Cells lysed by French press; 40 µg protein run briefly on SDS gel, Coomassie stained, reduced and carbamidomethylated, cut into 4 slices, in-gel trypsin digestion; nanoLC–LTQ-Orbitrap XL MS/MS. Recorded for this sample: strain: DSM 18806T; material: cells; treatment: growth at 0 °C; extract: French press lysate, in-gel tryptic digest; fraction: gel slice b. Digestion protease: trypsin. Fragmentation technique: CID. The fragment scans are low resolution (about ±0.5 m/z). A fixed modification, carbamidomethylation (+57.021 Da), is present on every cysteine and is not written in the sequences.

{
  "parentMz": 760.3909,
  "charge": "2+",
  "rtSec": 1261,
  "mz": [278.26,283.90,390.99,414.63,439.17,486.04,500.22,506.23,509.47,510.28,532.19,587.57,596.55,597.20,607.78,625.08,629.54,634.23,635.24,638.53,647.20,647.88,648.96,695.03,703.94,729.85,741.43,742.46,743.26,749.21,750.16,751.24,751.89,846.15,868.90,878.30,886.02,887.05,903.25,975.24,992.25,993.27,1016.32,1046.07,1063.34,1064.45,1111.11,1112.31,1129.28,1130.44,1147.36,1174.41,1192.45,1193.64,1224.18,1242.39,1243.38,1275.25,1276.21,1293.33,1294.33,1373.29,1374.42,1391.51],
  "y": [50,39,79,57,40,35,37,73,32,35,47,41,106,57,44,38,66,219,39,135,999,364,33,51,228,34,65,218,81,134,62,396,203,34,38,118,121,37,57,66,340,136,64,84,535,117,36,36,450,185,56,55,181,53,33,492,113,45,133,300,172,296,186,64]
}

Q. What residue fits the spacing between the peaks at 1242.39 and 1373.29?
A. Observed 130.90, residue mass 131.04, matched to methionine (M).

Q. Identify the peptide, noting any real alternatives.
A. LLTEANEDKDIMK (prob. 99%)

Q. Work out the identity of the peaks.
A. 647.20 -> y_11^2, 1063.34 -> y_9, 1242.39 -> b_11, 1129.28 -> b_10, 751.24 -> precursor-H2O^2, 992.25 -> y_8, 1293.33 -> y_11, 1373.29 -> b_12, 703.94 -> y_12^2, 634.23 -> y_5, 1374.42 -> b_12 iso1, 1130.44 -> b_10 iso1, 1192.45 -> y_10, 1294.33 -> y_11 iso1, 993.27 -> y_8 iso1, 749.21 -> y_6, 886.02 -> b_8, 878.30 -> y_7, 1064.45 -> y_9 iso1, 1243.38 -> b_11 iso1, 596.55 -> y_10^2, 390.99 -> y_3, 506.23 -> y_4, 975.24 -> y_8-NH3, 750.16 -> y_6 iso1, 1174.41 -> y_10-H2O, 1193.64 -> y_10 iso1, 532.19 -> y_9^2, 1275.25 -> y_11-H2O, 439.17 -> b_4-H2O, 635.24 -> y_5 iso1, 625.08 -> b_6-NH3, 500.22 -> a_5, 887.05 -> b_8 iso1, 1112.31 -> b_10-NH3, 510.28 -> b_5-H2O

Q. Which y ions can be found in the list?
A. y3, y4, y5, y6, y7, y8, y9, y10, y11 and y12.

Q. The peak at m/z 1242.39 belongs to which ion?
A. The identity of the m/z 1242.39 peak is b_11: the first 11 residues (LLTEANEDKDI), charge 1+.

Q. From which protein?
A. Glycosidase (C8U37_104101, A0A2T5INQ6), residues 439 to 451.

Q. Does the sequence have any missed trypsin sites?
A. Missed sites: 1, after K9.